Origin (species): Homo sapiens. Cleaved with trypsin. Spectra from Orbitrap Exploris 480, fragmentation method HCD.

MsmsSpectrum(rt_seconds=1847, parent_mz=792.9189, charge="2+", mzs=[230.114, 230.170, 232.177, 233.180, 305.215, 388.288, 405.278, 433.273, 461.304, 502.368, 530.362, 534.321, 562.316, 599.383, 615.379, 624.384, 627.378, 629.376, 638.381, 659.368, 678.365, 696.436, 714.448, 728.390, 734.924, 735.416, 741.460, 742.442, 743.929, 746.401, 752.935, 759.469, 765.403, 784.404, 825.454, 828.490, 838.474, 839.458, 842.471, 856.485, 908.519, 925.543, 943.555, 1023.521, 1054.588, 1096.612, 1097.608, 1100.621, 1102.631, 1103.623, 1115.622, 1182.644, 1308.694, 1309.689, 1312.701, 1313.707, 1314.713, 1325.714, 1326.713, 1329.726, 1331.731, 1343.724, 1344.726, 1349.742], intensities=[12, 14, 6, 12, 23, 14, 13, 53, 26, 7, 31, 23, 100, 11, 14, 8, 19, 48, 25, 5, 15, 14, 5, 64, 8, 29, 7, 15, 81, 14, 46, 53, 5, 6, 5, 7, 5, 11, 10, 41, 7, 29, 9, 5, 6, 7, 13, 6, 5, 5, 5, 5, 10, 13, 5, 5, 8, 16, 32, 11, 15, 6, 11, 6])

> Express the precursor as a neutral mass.
The value is 1583.823 Da, the product of (m/z − 1.00728) and 2.

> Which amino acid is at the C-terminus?
It is asparagine (N).

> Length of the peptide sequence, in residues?
The peptide has 8 residues.

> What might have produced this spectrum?
1. [+304.2071]-QEPS[+79.9663]PK[+304.2071]PN - 0.99

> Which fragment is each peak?
- y2, 230.11
- intact tag, 305.22
- a1, 405.28
- b1, 433.27
- internal PK[+304.2071]-28, 502.37
- internal PK[+304.2071], 530.36
- a2, 534.32
- b2, 562.32
- b6-98^2, 629.38
- b3, 659.37
- b6^2, 678.37
- b4-98, 728.39
- y4-18, 741.46
- y4-17, 742.44
- prec-98^2, 743.93
- y4, 759.47
- prec-17^2, 784.40
- y5-98, 828.49
- y6-98, 925.54
- y6, 1023.52
- y7-98, 1054.59

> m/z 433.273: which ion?
Peak at m/z 433.273, assigned b1: the first residue (Q), charge 1+.